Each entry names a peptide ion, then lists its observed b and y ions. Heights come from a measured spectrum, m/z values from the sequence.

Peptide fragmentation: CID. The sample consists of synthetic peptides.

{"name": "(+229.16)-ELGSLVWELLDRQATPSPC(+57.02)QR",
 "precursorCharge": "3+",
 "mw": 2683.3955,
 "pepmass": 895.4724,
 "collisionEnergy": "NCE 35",
 "peaks": [[303.178, 3, "y2"], [359.213, 15, "b1"], [463.208, 1, "y3"], [472.297, 9, "b2"], [529.318, 8, "b3"], [560.261, 14, "y4"], [600.799, 100, "y10++"], [616.350, 14, "b4"], [647.293, 3, "y5"], [658.312, 6, "y11++"], [714.854, 3, "y12++"], [729.434, 29, "b5"], [744.346, 47, "y6"], [771.396, 45, "y13++"], [820.964, 22, "b12++"], [828.503, 59, "b6"], [835.918, 5, "y14++"], [845.393, 23, "y7"], [884.993, 10, "b13++"], [916.431, 16, "y8"], [920.512, 11, "b14++"], [928.957, 13, "y15++"], [971.036, 43, "b15++"], [978.491, 10, "y16++"], [1014.582, 16, "b7"], [1019.562, 4, "b16++"], [1035.033, 5, "y17++"], [1044.489, 18, "y9"], [1063.078, 25, "b17++"], [1078.549, 7, "y18++"], [1107.060, 35, "y19++"], [1111.605, 4, "b18++"], [1143.625, 28, "b8"], [1163.602, 51, "y20++"], [1191.620, 5, "b19++"], [1200.590, 10, "y10"], [1255.649, 29, "b20++"], [1256.709, 36, "b9"], [1315.617, 1, "y11"], [1369.793, 4, "b10"], [1484.820, 36, "b11"], [1840.017, 2, "b14"]]}

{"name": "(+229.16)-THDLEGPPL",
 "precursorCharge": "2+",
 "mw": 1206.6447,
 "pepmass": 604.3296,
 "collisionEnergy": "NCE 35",
 "peaks": [[229.155, 17, "y2"], [326.207, 45, "y3"], [331.218, 2, "b1"], [348.698, 4, "b4++"], [383.229, 21, "y4"], [413.219, 1, "b5++"], [441.730, 23, "b6++"], [468.277, 5, "b2"], [490.256, 100, "b7++"], [512.271, 5, "y5"], [538.782, 33, "b8++"], [583.304, 33, "b3"], [625.356, 4, "y6"], [696.388, 18, "b4"], [740.383, 1, "y7"], [825.430, 63, "b5"], [877.441, 3, "y8"], [882.452, 68, "b6"], [979.505, 7, "b7"]]}

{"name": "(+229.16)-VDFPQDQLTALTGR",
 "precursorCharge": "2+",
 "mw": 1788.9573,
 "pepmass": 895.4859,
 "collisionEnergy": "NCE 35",
 "peaks": [[329.239, 12, "b1"], [333.188, 2, "y3"], [444.266, 100, "b2"], [446.272, 4, "y4"], [517.309, 4, "y5"], [591.334, 37, "b3"], [600.323, 3, "y11++"], [618.357, 6, "y6"], [673.857, 1, "y12++"], [688.387, 3, "b4"], [731.441, 5, "y7"], [816.445, 9, "b5"], [859.500, 94, "y8"], [931.472, 66, "b6"], [974.527, 6, "y9"], [1059.531, 7, "b7"], [1102.585, 4, "y10"], [1172.615, 6, "b8"], [1199.638, 57, "y11"], [1273.663, 4, "b9"], [1344.700, 5, "b10"], [1346.706, 76, "y12"], [1457.784, 4, "b11"], [1461.733, 21, "y13"], [1558.831, 1, "b12"], [1615.853, 3, "b13"]]}

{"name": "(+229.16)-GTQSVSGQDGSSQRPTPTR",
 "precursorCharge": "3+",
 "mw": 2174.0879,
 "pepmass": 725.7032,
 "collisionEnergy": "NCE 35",
 "peaks": [[373.219, 3, "y3"], [388.239, 2, "b2"], [428.243, 1, "y7++"], [515.275, 2, "y9++"], [516.298, 5, "b3"], [543.786, 100, "y10++"], [571.320, 14, "y5"], [601.300, 6, "y11++"], [603.330, 5, "b4"], [693.840, 3, "y13++"], [702.398, 10, "b5"], [737.356, 2, "y14++"], [786.890, 2, "y15++"], [789.430, 7, "b6"], [802.895, 11, "b14++"], [830.406, 2, "y16++"], [846.452, 2, "b7"], [855.480, 2, "y7"], [894.435, 2, "y17++"], [901.945, 5, "b16++"], [944.959, 2, "y18++"], [974.510, 6, "b8"], [1000.995, 15, "b18++"], [1086.565, 3, "y10"], [1089.537, 50, "b9"]]}

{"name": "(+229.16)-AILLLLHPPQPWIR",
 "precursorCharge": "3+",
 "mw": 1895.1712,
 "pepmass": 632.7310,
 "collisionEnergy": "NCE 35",
 "peaks": [[398.727, 4, "y6++"], [414.291, 2, "b2"], [447.253, 48, "y7++"], [502.347, 20, "b7++"], [515.783, 7, "y8++"], [527.375, 6, "b3"], [550.873, 5, "b8++"], [571.335, 12, "y4"], [572.325, 5, "y9++"], [640.460, 15, "b4"], [663.429, 7, "b10++"], [699.394, 3, "y5"], [753.544, 41, "b5"], [796.446, 21, "y6"], [798.493, 2, "y13++"], [804.995, 3, "b12++"], [861.537, 7, "b13++"], [866.628, 72, "b6"], [893.499, 100, "y7"], [1003.687, 14, "b7"], [1030.558, 6, "y8"]]}

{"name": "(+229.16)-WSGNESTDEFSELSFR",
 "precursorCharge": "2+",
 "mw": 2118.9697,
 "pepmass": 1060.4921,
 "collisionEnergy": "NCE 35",
 "peaks": [[322.187, 1, "y2"], [409.219, 6, "y3"], [416.250, 16, "b1"], [503.282, 10, "b2"], [522.303, 18, "y4"], [560.303, 4, "b3"], [651.346, 2, "y5"], [674.346, 13, "b4"], [738.378, 8, "y6"], [803.389, 31, "b5"], [852.871, 2, "y15++"], [885.446, 30, "y7"], [890.421, 11, "b6"], [991.468, 10, "b7"], [1014.489, 100, "y8"], [1106.495, 85, "b8"], [1129.516, 7, "y9"], [1230.564, 9, "y10"], [1235.538, 29, "b9"], [1317.596, 30, "y11"], [1382.606, 18, "b10"], [1446.638, 3, "y12"], [1469.638, 4, "b11"], [1560.681, 3, "y13"], [1598.681, 17, "b12"], [1617.703, 13, "y14"], [1704.735, 28, "y15"], [1711.765, 6, "b13"], [1798.797, 5, "b14"], [1945.865, 5, "b15"]]}

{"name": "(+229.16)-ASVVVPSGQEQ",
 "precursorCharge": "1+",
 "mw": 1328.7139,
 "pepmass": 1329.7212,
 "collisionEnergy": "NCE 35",
 "peaks": [[388.239, 6, "b2"], [487.308, 20, "b3"], [586.376, 55, "b4"], [645.284, 27, "y6"], [685.445, 100, "b5"], [744.352, 7, "y7"], [782.497, 2, "b6"], [843.421, 1, "y8"], [869.529, 6, "b7"], [926.551, 4, "b8"], [942.489, 1, "y9"], [1029.521, 1, "y10"], [1054.609, 10, "b9"], [1183.652, 35, "b10"]]}

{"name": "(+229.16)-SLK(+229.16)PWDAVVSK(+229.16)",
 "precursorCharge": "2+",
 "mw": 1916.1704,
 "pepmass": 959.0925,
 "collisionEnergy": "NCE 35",
 "peaks": [[317.202, 2, "b1"], [376.276, 10, "y1"], [430.286, 6, "b2"], [463.308, 26, "y2"], [562.376, 20, "y3"], [593.355, 17, "b6++"], [628.874, 5, "b7++"], [661.445, 7, "y4"], [678.408, 10, "b8++"], [727.942, 7, "b9++"], [732.482, 100, "y5"], [744.453, 13, "y9++"], [771.458, 2, "b10++"], [787.544, 88, "b3"], [800.995, 13, "y10++"], [847.509, 9, "y6"], [884.597, 2, "b4"], [1033.588, 3, "y7"], [1070.676, 5, "b5"], [1130.641, 91, "y8"], [1185.703, 95, "b6"], [1256.740, 7, "b7"], [1355.809, 14, "b8"], [1454.877, 14, "b9"], [1487.899, 7, "y9"], [1541.909, 4, "b10"], [1600.983, 2, "y10"]]}

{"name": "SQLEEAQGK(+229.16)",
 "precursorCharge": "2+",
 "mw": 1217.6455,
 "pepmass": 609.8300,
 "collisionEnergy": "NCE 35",
 "peaks": [[216.098, 11, "b2"], [329.182, 9, "b3"], [376.276, 18, "y1"], [381.221, 1, "y5++"], [433.297, 100, "y2"], [458.225, 14, "b4"], [502.285, 29, "y7++"], [561.356, 58, "y3"], [566.314, 4, "y8++"], [587.267, 21, "b5"], [632.393, 43, "y4"], [658.304, 26, "b6"], [761.435, 31, "y5"], [786.363, 33, "b7"], [843.384, 9, "b8"], [890.478, 22, "y6"], [1003.562, 13, "y7"]]}

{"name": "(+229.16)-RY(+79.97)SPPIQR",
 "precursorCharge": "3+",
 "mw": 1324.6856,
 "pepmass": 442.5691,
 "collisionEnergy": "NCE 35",
 "peaks": [[175.119, 21, "y1"], [193.639, 9, "b1++"], [257.161, 7, "y4++"], [303.178, 12, "y2"], [305.687, 26, "y5++"], [315.154, 19, "b2++"], [349.203, 11, "y6++"], [358.670, 43, "b3++"], [386.271, 2, "b1"], [407.197, 11, "b4++"], [416.262, 100, "y3"], [455.723, 27, "b5++"], [512.265, 53, "b6++"], [513.314, 75, "y4"], [576.294, 78, "b7++"], [610.367, 46, "y5"], [629.301, 1, "b2"], [697.399, 9, "y6"], [716.333, 8, "b3"], [940.429, 2, "y7"], [1023.523, 4, "b6"]]}

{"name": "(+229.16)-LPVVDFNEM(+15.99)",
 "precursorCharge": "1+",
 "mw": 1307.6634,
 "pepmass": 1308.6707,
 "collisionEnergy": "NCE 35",
 "peaks": [[440.307, 2, "b2"], [539.375, 16, "b3"], [556.207, 2, "y4"], [638.444, 26, "b4"], [671.234, 2, "y5"], [753.471, 100, "b5"], [770.303, 3, "y6"], [900.539, 30, "b6"], [966.424, 57, "y8"], [1014.582, 32, "b7"], [1143.625, 83, "b8"]]}

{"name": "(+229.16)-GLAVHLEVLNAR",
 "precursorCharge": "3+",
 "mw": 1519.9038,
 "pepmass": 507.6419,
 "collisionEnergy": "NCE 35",
 "peaks": [[175.119, 2, "y1"], [246.156, 4, "y2"], [354.224, 100, "b5++"], [360.199, 7, "y3"], [400.276, 2, "b2"], [407.743, 2, "y7++"], [410.766, 20, "b6++"], [471.313, 14, "b3"], [473.283, 20, "y4"], [475.287, 51, "b7++"], [476.272, 30, "y8++"], [524.821, 24, "b8++"], [570.381, 78, "b4"], [572.352, 31, "y5"], [581.363, 3, "b9++"], [638.385, 12, "b10++"], [673.903, 4, "b11++"], [701.394, 59, "y6"], [707.440, 10, "b5"], [814.478, 40, "y7"], [951.537, 1, "y8"]]}